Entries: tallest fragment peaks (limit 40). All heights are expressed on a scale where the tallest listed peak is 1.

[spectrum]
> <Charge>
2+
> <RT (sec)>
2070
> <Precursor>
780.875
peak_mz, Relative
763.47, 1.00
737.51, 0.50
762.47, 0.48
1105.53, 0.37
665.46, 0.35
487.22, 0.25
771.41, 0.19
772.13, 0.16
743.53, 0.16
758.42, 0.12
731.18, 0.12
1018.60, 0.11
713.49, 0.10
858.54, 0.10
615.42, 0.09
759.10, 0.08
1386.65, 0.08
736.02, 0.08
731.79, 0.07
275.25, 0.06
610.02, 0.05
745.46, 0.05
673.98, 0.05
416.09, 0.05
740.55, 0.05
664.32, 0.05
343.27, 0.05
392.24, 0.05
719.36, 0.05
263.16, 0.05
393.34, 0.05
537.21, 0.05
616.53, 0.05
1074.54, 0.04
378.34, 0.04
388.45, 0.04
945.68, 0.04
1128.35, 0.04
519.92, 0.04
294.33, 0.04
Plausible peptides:
* VDQISC[+57.0215]DQQALQR 99%
Elemental formula: C62H105N21O24S; Matched intensity: 33%; Bonds covered: 11 of 12; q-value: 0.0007; Measured neutral mass: 1559.735 Da; Order taken from the database: L11-Q12
Assignments: b(3) = 343.27 | y(3) = 416.09 | y(4) = 487.22 | y(10)++ = 610.02 | y(5) = 615.42 | y(5) isotope = 616.53 | y(11)++ = 673.98 | y(12)++ = 731.18 | y(6) = 743.53 | p-H2O++ = 772.13 | y(7) = 858.54 | y(8) = 1018.60 | b(9) = 1074.54 | y(9) = 1105.53 | b(10)-NH3 = 1128.35 | b(12) = 1386.65

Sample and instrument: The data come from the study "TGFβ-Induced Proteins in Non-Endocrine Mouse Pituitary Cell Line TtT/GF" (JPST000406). The sample is from Mus musculus. Sample conditions: strain: TtT/GF; material: cultured cells; silac mix: vehicle (light) and SB431542 TGFβ receptor I inhibitor (heavy); fraction: fraction 2. Digest: trypsin. Acquisition was done on LTQ Orbitrap. Fragment m/z values are accurate only to about 0.5.